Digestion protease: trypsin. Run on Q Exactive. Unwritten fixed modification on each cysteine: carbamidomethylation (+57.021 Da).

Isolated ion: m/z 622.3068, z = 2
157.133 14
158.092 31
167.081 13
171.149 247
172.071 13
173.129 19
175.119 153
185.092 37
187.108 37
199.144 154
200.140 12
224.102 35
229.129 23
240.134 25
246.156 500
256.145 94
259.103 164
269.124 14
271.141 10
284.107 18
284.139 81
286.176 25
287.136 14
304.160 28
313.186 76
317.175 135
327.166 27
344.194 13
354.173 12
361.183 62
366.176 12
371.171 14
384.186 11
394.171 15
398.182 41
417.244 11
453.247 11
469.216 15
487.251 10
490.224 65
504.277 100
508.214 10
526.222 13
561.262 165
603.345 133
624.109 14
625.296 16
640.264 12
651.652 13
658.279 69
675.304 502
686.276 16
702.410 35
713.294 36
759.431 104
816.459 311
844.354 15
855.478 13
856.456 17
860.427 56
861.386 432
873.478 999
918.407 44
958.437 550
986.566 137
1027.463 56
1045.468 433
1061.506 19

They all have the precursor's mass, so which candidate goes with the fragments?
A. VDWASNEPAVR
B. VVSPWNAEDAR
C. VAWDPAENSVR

Option: B; peptide: VVSPWNAEDAR. Tally of matched b and y ions: 1 for A, 11 for B and 1 for C.

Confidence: very high, 99%
Fragment matches:
y1-17	158.092
internal-SP-18	167.081
a2	171.149
y1	175.119
internal-SP	185.092
internal-VS	187.108
b2	199.144
y2-17	229.129
y2	246.156
internal-PW-28	256.145
internal-PW	284.139
b3	286.176
y3	361.183
internal-SPW	371.171
internal-PWN	398.182
internal-PWNA	469.216
y4	490.224
y5	561.262
y6-17	658.279
y6	675.304
y7-17	844.354
y7	861.386
y8	958.437
y9-18	1027.463
y9	1045.468
Likely also present: SGNLGGGVVSIER/2 at m/z 622.83, with b3 259.103, y2 304.160, y3 417.244, y4 504.277, y5 603.345, y6 702.410, y7 759.431, y8 816.459, y9 873.478, y10 986.566